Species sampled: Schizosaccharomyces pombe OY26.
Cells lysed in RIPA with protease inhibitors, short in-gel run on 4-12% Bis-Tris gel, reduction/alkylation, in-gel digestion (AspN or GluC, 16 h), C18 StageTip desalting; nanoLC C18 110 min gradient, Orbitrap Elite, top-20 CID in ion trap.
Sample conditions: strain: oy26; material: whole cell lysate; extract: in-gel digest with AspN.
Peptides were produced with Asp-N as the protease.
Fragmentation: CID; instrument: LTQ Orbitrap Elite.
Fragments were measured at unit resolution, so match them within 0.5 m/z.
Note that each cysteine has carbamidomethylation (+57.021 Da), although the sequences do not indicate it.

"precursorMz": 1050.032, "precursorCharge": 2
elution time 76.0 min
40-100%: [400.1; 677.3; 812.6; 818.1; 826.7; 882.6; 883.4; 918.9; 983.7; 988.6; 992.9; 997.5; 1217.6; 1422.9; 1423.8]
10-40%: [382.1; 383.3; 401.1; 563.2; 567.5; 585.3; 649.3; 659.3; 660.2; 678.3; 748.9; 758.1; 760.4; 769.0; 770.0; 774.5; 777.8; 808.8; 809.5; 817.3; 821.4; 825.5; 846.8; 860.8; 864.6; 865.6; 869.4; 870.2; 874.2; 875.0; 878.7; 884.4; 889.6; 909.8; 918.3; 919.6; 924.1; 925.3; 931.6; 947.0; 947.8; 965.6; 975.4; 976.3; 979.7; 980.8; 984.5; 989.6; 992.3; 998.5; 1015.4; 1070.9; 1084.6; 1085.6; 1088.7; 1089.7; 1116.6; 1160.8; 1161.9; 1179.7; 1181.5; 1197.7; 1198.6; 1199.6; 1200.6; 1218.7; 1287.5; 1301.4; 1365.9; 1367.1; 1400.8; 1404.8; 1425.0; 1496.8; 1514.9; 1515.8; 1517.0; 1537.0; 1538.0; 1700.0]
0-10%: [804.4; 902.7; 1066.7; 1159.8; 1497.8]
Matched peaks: 585.3 -> y6, 882.6 -> y9 +PSL, 983.7 -> y10 +T, 1084.6 -> y11 +T, 1197.7 -> y12 +L, 1422.9 -> y14 +PK, 1537.0 -> y15 +N, 769.0 -> y15^2, 1700.0 -> y16 +Y, 924.1 -> y17^2 +F, 992.9 -> y18^2 +H, 400.1 -> b3 +DHF, 563.2 -> b4 +Y, 677.3 -> b5 +N, 774.5 -> b6 +P, 1116.6 -> b9 +KLT, 1217.6 -> b10 +T, 1514.9 -> b13 +PSL, 826.7 -> b14^2 +H, 1179.7 -> y12-H2O, 1404.8 -> y14-H2O, 382.1 -> b3-H2O, 659.3 -> b5-H2O, 660.2 -> b5-NH3, 997.5 -> b8-H2O, 1496.8 -> b13-H2O, 649.3 -> a5, 401.1 -> b3+i, 678.3 -> b5+i, 984.5 -> y10+i, 1085.6 -> y11+i, 1198.6 -> y12+i, 1218.7 -> b10+i, 1423.8 -> y14+i, 1515.8 -> b13+i, 1538.0 -> y15+i
First choice: DHFYNPKLTTPSLHIAGTS, probability 99%
Calculated monoisotopic mass: 2098.0484 Da; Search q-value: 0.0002; Protein: Dihydrofolate reductase (dfr1, P36591); Residues: 157-175; Protein's organism: Schizosaccharomyces pombe; Precursor neutral mass: 2098.049 Da